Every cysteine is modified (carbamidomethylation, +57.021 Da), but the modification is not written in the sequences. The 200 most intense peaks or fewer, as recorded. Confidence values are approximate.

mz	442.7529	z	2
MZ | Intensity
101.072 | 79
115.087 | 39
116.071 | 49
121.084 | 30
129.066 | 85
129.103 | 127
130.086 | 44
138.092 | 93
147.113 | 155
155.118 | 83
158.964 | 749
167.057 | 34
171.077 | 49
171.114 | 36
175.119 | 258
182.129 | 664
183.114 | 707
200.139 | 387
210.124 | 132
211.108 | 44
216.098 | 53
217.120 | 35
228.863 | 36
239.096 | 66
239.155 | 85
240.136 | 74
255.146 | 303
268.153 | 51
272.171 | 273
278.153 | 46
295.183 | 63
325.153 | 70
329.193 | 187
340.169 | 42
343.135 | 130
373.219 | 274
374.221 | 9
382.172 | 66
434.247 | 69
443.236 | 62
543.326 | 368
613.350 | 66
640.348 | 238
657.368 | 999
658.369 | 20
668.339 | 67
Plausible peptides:
1) QVNGITPR (almost certain, 99%)
PTMs: none | Molecular formula: C37H65N13O12 | Precursor error: +4.2 ppm | Matched intensity: 47% | Cleavages seen: 5 of 7 | Neutral mass: 883.491 Da | Order not shown by the fragments: Q1-V2, G4-I5
Annotated peaks: y1 = 175.119 | y2 = 272.171 | y3 = 373.219 | y5 = 543.326 | y6 = 657.368 | y2-NH3 = 255.146 | y6-NH3 = 640.348 | b2-H2O = 210.124 | b2-NH3 = 211.108 | b3-NH3 = 325.153 | b4-NH3 = 382.172 | a1 = 101.072 | a2 = 200.139 | int GI = 171.114 | y3 isotope = 374.221 | y6 isotope = 658.369

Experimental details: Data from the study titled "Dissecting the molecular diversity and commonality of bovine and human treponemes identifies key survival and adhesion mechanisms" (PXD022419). Sample conditions: material: cell pellet. The sample was digested using trypsin. For these measurements the instrument was Q Exactive.